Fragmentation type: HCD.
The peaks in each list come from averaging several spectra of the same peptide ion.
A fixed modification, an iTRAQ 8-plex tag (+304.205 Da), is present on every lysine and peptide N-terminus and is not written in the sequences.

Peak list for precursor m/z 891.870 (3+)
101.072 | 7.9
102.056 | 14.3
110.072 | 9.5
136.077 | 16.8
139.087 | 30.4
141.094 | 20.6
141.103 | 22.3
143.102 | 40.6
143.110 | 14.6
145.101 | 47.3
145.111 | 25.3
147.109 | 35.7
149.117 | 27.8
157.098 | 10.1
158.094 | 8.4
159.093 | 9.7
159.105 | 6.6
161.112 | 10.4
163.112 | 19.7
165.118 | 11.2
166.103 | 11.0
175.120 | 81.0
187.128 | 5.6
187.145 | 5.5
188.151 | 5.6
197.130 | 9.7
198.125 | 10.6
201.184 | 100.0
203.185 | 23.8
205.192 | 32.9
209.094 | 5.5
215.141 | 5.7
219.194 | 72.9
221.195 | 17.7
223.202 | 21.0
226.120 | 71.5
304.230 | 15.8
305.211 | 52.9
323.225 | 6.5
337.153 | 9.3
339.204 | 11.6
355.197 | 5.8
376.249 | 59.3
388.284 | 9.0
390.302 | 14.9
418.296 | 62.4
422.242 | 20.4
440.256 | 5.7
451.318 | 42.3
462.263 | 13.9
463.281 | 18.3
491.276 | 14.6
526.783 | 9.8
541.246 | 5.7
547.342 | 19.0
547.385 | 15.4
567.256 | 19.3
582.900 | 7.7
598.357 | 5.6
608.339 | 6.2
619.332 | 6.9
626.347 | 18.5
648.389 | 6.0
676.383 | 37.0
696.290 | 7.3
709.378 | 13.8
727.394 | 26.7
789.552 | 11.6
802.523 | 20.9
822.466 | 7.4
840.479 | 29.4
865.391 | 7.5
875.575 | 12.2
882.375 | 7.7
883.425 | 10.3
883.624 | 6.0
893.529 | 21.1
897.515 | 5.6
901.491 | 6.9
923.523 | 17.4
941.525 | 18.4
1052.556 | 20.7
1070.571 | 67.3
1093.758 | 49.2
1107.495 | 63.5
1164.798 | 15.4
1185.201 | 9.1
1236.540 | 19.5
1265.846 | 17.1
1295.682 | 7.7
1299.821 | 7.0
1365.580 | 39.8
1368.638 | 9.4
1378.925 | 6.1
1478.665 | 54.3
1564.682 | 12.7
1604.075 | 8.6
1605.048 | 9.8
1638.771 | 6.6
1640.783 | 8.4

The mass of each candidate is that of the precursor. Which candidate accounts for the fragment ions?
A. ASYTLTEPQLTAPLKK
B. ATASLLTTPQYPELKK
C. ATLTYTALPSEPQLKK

It is A, ASYTLTEPQLTAPLKK.

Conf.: secure, 99%
Peak identities: b7 at 1070.571; b1 at 376.249; cleaved tag at 305.211; y4 at 1093.758; y1 at 451.318; b5 at 840.479; b4 at 727.394; y9++ at 802.523; b7-H2O at 1052.556; b3 at 626.347; b6 at 941.525; b2 at 463.281; b6-H2O at 923.523; y6 at 1265.846; immonium Y at 136.077; y4++ at 547.385; y5 at 1164.798; immonium E at 102.056; b4-H2O at 709.378; int(PQL) at 339.204; immonium Q at 101.072; b9 at 1295.682; y5++ at 582.900; b5-H2O at 822.466; b3-H2O at 608.339; y7 at 1378.925; y2 at 883.624; int(PQLT) at 440.256; a3 at 598.357